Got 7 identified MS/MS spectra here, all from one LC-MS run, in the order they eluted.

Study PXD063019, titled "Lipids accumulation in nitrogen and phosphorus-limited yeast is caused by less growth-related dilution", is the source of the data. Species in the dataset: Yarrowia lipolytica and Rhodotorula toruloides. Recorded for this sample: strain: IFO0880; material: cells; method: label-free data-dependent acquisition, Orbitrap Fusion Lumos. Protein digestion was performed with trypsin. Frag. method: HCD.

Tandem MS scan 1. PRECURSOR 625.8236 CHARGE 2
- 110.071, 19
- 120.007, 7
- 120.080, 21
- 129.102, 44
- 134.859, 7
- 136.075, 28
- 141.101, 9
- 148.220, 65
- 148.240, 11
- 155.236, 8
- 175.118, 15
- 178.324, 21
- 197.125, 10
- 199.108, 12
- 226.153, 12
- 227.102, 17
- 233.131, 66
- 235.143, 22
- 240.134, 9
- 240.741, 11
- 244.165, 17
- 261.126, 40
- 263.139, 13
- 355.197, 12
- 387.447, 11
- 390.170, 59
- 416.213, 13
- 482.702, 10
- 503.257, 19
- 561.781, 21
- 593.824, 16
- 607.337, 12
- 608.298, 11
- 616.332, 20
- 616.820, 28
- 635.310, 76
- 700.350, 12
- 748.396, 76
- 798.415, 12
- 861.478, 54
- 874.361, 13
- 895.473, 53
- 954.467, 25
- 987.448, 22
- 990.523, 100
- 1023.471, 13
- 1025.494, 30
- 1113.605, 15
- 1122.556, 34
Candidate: M[Oxidation]IELLTTNSGR
Assignment confidence: very strong
PTMs: oxidation on M1
Error: -0.8 ppm
Fragment annotation:
- 110.071, 19 = unknown
- 120.007, 7 = unknown
- 120.080, 21 = unknown
- 129.102, 44 = unknown
- 134.859, 7 = unknown
- 136.075, 28 = unknown
- 141.101, 9 = unknown
- 148.220, 65 = unknown
- 148.240, 11 = unknown
- 155.236, 8 = unknown
- 175.118, 15 = y1
- 178.324, 21 = unknown
- 197.125, 10 = unknown
- 199.108, 12 = unknown
- 226.153, 12 = unknown
- 227.102, 17 = unknown
- 233.131, 66 = a2
- 235.143, 22 = unknown
- 240.134, 9 = unknown
- 240.741, 11 = unknown
- 244.165, 17 = unknown
- 261.126, 40 = b2
- 263.139, 13 = unknown
- 355.197, 12 = unknown
- 387.447, 11 = unknown
- 390.170, 59 = b3
- 416.213, 13 = unknown
- 482.702, 10 = unknown
- 503.257, 19 = b4
- 561.781, 21 = unknown
- 593.824, 16 = parent-CH4SO(2+)
- 607.337, 12 = unknown
- 608.298, 11 = unknown
- 616.332, 20 = b5
- 616.820, 28 = parent-H2O(2+)
- 635.310, 76 = y6
- 700.350, 12 = unknown
- 748.396, 76 = y7
- 798.415, 12 = unknown
- 861.478, 54 = y8
- 874.361, 13 = unknown
- 895.473, 53 = unknown
- 954.467, 25 = unknown
- 987.448, 22 = unknown
- 990.523, 100 = y9
- 1023.471, 13 = unknown
- 1025.494, 30 = unknown
- 1113.605, 15 = unknown
- 1122.556, 34 = unknown

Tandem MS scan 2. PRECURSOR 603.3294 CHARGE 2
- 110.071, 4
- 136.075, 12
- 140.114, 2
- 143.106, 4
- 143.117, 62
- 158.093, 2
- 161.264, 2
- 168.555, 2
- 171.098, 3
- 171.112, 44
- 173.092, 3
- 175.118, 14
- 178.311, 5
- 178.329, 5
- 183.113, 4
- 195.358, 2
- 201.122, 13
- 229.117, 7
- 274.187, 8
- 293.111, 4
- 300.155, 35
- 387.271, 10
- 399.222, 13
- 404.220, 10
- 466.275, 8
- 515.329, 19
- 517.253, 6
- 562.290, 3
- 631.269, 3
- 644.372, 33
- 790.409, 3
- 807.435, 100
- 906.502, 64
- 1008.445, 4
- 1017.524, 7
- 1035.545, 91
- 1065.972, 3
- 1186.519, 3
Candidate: AVEVYEQLVR
Assignment confidence: very strong
PTMs: none
Error: -0.8 ppm
Fragment annotation:
- 110.071, 4 = unknown
- 136.075, 12 = Y immonium
- 140.114, 2 = unknown
- 143.106, 4 = unknown
- 143.117, 62 = a2
- 158.093, 2 = y1-NH3
- 161.264, 2 = unknown
- 168.555, 2 = unknown
- 171.098, 3 = unknown
- 171.112, 44 = b2
- 173.092, 3 = unknown
- 175.118, 14 = y1
- 178.311, 5 = unknown
- 178.329, 5 = unknown
- 183.113, 4 = unknown
- 195.358, 2 = unknown
- 201.122, 13 = int(VE-CO)
- 229.117, 7 = int(VE)
- 274.187, 8 = y2
- 293.111, 4 = int(YE)
- 300.155, 35 = b3
- 387.271, 10 = y3
- 399.222, 13 = b4
- 404.220, 10 = y6(2+)
- 466.275, 8 = unknown
- 515.329, 19 = y4
- 517.253, 6 = unknown
- 562.290, 3 = b5
- 631.269, 3 = unknown
- 644.372, 33 = y5
- 790.409, 3 = y6-NH3
- 807.435, 100 = y6
- 906.502, 64 = y7
- 1008.445, 4 = unknown
- 1017.524, 7 = unknown
- 1035.545, 91 = y8
- 1065.972, 3 = unknown
- 1186.519, 3 = unknown

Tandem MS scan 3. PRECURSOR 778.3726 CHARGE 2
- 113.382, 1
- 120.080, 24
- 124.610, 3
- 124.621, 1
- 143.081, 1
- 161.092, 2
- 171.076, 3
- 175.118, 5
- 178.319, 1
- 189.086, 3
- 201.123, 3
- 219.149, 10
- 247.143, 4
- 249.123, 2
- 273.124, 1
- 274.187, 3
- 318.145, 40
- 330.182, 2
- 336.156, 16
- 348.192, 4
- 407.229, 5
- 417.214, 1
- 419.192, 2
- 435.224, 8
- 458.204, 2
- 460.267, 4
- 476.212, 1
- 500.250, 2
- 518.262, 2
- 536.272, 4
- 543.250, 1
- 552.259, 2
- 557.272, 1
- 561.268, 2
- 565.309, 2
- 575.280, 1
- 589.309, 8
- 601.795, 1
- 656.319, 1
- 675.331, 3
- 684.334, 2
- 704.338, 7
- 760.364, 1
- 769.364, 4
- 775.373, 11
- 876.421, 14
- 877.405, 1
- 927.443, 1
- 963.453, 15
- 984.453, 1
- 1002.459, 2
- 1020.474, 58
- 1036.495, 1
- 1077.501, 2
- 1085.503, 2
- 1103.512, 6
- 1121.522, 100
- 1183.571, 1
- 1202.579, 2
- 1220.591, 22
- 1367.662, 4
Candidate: STFVTGSTADEWVR
Assignment confidence: very strong
PTMs: none
Error: -0.5 ppm
Fragment annotation:
- 113.382, 1 = unknown
- 120.080, 24 = F immonium
- 124.610, 3 = unknown
- 124.621, 1 = unknown
- 143.081, 1 = unknown
- 161.092, 2 = a2
- 171.076, 3 = b2-H2O
- 175.118, 5 = y1
- 178.319, 1 = unknown
- 189.086, 3 = b2
- 201.123, 3 = int(VT)
- 219.149, 10 = int(FV-CO)
- 247.143, 4 = int(FV)
- 249.123, 2 = int(TF)
- 273.124, 1 = unknown
- 274.187, 3 = y2
- 318.145, 40 = b3-H2O
- 330.182, 2 = int(TFV-H2O)
- 336.156, 16 = b3
- 348.192, 4 = int(TFV)
- 407.229, 5 = a4
- 417.214, 1 = b4-H2O
- 419.192, 2 = unknown
- 435.224, 8 = b4
- 458.204, 2 = unknown
- 460.267, 4 = y3
- 476.212, 1 = unknown
- 500.250, 2 = unknown
- 518.262, 2 = b5-H2O
- 536.272, 4 = b5
- 543.250, 1 = unknown
- 552.259, 2 = y10-H2O(2+)
- 557.272, 1 = unknown
- 561.268, 2 = y10(2+)
- 565.309, 2 = unknown
- 575.280, 1 = b6-H2O
- 589.309, 8 = y4
- 601.795, 1 = y11-H2O(2+)
- 656.319, 1 = unknown
- 675.331, 3 = y12-H2O(2+)
- 684.334, 2 = y12(2+)
- 704.338, 7 = y5
- 760.364, 1 = unknown
- 769.364, 4 = parent-H2O(2+)
- 775.373, 11 = y6
- 876.421, 14 = y7
- 877.405, 1 = unknown
- 927.443, 1 = unknown
- 963.453, 15 = y8
- 984.453, 1 = unknown
- 1002.459, 2 = y9-H2O
- 1020.474, 58 = y9
- 1036.495, 1 = unknown
- 1077.501, 2 = unknown
- 1085.503, 2 = unknown
- 1103.512, 6 = y10-H2O
- 1121.522, 100 = y10
- 1183.571, 1 = unknown
- 1202.579, 2 = y11-H2O
- 1220.591, 22 = y11
- 1367.662, 4 = y12

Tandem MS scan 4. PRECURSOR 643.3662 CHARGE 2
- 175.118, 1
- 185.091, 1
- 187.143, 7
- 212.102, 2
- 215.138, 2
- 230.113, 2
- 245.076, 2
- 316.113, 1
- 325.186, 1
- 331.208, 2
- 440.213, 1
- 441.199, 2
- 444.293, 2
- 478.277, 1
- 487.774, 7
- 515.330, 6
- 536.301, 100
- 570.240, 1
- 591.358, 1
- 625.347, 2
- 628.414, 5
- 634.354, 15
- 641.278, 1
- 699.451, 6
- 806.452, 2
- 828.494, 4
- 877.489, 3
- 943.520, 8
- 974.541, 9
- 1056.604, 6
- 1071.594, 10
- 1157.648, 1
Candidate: TIPPASQLVFGR
Assignment confidence: very strong
PTMs: none
Error: -0.9 ppm
Fragment annotation:
- 175.118, 1 = y1
- 185.091, 1 = unknown
- 187.143, 7 = a2
- 212.102, 2 = unknown
- 215.138, 2 = b2
- 230.113, 2 = unknown
- 245.076, 2 = unknown
- 316.113, 1 = unknown
- 325.186, 1 = unknown
- 331.208, 2 = unknown
- 440.213, 1 = unknown
- 441.199, 2 = unknown
- 444.293, 2 = unknown
- 478.277, 1 = y4
- 487.774, 7 = y9(2+)
- 515.330, 6 = unknown
- 536.301, 100 = y10(2+)
- 570.240, 1 = unknown
- 591.358, 1 = y5
- 625.347, 2 = unknown
- 628.414, 5 = unknown
- 634.354, 15 = unknown
- 641.278, 1 = unknown
- 699.451, 6 = unknown
- 806.452, 2 = y7
- 828.494, 4 = unknown
- 877.489, 3 = y8
- 943.520, 8 = unknown
- 974.541, 9 = y9
- 1056.604, 6 = unknown
- 1071.594, 10 = y10
- 1157.648, 1 = unknown
Further peaks fit a co-eluting peptide: QTIDEAIALGVR/2 at m/z 643.36, with b2 230.113, y3 331.208, y4 444.293, y5 515.330, y6 628.414, y7 699.451, y8 828.494, y9 943.520, y10 1056.604, y11 1157.648

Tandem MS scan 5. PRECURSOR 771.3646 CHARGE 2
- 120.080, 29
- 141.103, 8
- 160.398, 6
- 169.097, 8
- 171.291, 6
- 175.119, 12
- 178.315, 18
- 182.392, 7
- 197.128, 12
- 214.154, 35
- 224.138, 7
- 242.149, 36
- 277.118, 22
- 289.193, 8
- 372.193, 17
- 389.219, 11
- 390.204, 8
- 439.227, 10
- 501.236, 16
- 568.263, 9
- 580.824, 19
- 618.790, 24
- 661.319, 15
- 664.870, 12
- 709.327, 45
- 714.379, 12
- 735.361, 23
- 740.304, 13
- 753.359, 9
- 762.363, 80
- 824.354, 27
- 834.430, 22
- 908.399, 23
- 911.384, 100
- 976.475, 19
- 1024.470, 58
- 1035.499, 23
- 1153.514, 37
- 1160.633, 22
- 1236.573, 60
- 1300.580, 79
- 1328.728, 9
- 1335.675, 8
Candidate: QLFELSDGSFNER
Assignment confidence: very strong
PTMs: none
Error: -0.7 ppm
Fragment annotation:
- 120.080, 29 = F immonium
- 141.103, 8 = unknown
- 160.398, 6 = unknown
- 169.097, 8 = unknown
- 171.291, 6 = unknown
- 175.119, 12 = y1
- 178.315, 18 = unknown
- 182.392, 7 = unknown
- 197.128, 12 = unknown
- 214.154, 35 = a2
- 224.138, 7 = b2-H2O
- 242.149, 36 = b2
- 277.118, 22 = int(FE)
- 289.193, 8 = unknown
- 372.193, 17 = b3-NH3
- 389.219, 11 = b3
- 390.204, 8 = int(LFE)
- 439.227, 10 = unknown
- 501.236, 16 = b4-NH3
- 568.263, 9 = unknown
- 580.824, 19 = unknown
- 618.790, 24 = unknown
- 661.319, 15 = unknown
- 664.870, 12 = unknown
- 709.327, 45 = y6
- 714.379, 12 = unknown
- 735.361, 23 = unknown
- 740.304, 13 = unknown
- 753.359, 9 = unknown
- 762.363, 80 = parent-H2O(2+)
- 824.354, 27 = y7
- 834.430, 22 = unknown
- 908.399, 23 = unknown
- 911.384, 100 = y8
- 976.475, 19 = unknown
- 1024.470, 58 = y9
- 1035.499, 23 = unknown
- 1153.514, 37 = y10
- 1160.633, 22 = unknown
- 1236.573, 60 = unknown
- 1300.580, 79 = y11
- 1328.728, 9 = unknown
- 1335.675, 8 = unknown

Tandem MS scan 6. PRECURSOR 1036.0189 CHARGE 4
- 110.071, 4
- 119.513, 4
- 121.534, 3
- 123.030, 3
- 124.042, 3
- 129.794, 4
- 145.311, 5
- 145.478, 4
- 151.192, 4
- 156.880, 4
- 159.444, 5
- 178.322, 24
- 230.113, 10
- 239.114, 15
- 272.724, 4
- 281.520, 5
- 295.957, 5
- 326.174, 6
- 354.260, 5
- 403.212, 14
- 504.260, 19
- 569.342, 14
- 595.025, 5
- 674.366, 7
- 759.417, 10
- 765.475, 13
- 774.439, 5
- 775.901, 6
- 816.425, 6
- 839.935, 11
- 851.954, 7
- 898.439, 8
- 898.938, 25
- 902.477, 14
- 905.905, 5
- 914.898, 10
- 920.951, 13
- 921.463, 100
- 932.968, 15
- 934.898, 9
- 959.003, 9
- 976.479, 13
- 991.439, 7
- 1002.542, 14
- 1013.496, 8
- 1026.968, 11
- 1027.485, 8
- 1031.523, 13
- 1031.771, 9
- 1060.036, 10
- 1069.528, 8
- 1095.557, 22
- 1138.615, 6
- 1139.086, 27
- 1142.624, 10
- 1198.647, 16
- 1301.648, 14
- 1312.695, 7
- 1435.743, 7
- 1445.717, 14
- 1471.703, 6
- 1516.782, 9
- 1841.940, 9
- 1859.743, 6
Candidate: THPLRPYSVSPSLDQWSADSLTANPTASTSAHPVPPSLR
Assignment confidence: strong
PTMs: none
Error: -4.8 ppm
Fragment annotation:
- 110.071, 4 = H immonium
- 119.513, 4 = unknown
- 121.534, 3 = unknown
- 123.030, 3 = unknown
- 124.042, 3 = unknown
- 129.794, 4 = unknown
- 145.311, 5 = unknown
- 145.478, 4 = unknown
- 151.192, 4 = unknown
- 156.880, 4 = unknown
- 159.444, 5 = unknown
- 178.322, 24 = unknown
- 230.113, 10 = unknown
- 239.114, 15 = b2
- 272.724, 4 = unknown
- 281.520, 5 = unknown
- 295.957, 5 = unknown
- 326.174, 6 = unknown
- 354.260, 5 = unknown
- 403.212, 14 = unknown
- 504.260, 19 = int(RPYS)
- 569.342, 14 = y5
- 595.025, 5 = unknown
- 674.366, 7 = unknown
- 759.417, 10 = y15(2+)
- 765.475, 13 = y7
- 774.439, 5 = unknown
- 775.901, 6 = b14(2+)
- 816.425, 6 = y16(2+)
- 839.935, 11 = b15(2+)
- 851.954, 7 = y17(2+)
- 898.439, 8 = unknown
- 898.938, 25 = unknown
- 902.477, 14 = y18(2+)
- 905.905, 5 = unknown
- 914.898, 10 = unknown
- 920.951, 13 = unknown
- 921.463, 100 = unknown
- 932.968, 15 = b16(2+)
- 934.898, 9 = unknown
- 959.003, 9 = y19(2+)
- 976.479, 13 = b17(2+)
- 991.439, 7 = unknown
- 1002.542, 14 = y20(2+)
- 1013.496, 8 = unknown
- 1026.968, 11 = unknown
- 1027.485, 8 = unknown
- 1031.523, 13 = parent-H2O(4+)
- 1031.771, 9 = parent-NH3(4+)
- 1060.036, 10 = y21(2+)
- 1069.528, 8 = b19(2+)
- 1095.557, 22 = y22(2+)
- 1138.615, 6 = b10
- 1139.086, 27 = y23(2+)
- 1142.624, 10 = unknown
- 1198.647, 16 = unknown
- 1301.648, 14 = y37(3+)
- 1312.695, 7 = unknown
- 1435.743, 7 = b13
- 1445.717, 14 = unknown
- 1471.703, 6 = unknown
- 1516.782, 9 = unknown
- 1841.940, 9 = unknown
- 1859.743, 6 = unknown

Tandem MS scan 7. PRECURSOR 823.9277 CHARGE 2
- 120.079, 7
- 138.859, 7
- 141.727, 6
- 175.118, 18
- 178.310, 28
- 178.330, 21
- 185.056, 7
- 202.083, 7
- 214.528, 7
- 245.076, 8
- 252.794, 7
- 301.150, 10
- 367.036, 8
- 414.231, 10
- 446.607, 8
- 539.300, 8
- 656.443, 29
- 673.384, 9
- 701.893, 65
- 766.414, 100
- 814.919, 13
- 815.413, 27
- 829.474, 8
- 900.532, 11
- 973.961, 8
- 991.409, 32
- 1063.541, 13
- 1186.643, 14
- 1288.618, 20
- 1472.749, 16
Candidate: DEAQFREDLLAIAR
Assignment confidence: strong
PTMs: none
Error: -0.9 ppm
Fragment annotation:
- 120.079, 7 = F immonium
- 138.859, 7 = unknown
- 141.727, 6 = unknown
- 175.118, 18 = y1
- 178.310, 28 = unknown
- 178.330, 21 = unknown
- 185.056, 7 = unknown
- 202.083, 7 = unknown
- 214.528, 7 = unknown
- 245.076, 8 = b2
- 252.794, 7 = unknown
- 301.150, 10 = unknown
- 367.036, 8 = unknown
- 414.231, 10 = unknown
- 446.607, 8 = unknown
- 539.300, 8 = unknown
- 656.443, 29 = y6
- 673.384, 9 = unknown
- 701.893, 65 = y12(2+)
- 766.414, 100 = y13(2+)
- 814.919, 13 = parent-H2O(2+)
- 815.413, 27 = parent-NH3(2+)
- 829.474, 8 = unknown
- 900.532, 11 = unknown
- 973.961, 8 = unknown
- 991.409, 32 = b8
- 1063.541, 13 = unknown
- 1186.643, 14 = unknown
- 1288.618, 20 = b11
- 1472.749, 16 = unknown